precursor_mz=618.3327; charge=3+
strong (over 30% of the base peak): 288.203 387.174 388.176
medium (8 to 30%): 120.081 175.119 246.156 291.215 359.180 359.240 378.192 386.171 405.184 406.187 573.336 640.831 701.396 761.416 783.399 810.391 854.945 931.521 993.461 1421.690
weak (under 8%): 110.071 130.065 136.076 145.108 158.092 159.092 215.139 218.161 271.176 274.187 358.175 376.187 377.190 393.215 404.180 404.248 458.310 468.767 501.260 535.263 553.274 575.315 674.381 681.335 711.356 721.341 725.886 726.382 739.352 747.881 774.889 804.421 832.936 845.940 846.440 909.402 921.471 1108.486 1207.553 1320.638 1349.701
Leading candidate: unknown
Measured neutral mass: 1851.976 Da

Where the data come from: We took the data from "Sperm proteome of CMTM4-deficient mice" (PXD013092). The material is from Mus musculus. Experimental condition: material: sperm; itraq mix: Cmtm4 knockout and wild type. Protease: trypsin. The mass spectrometer was Q Exactive.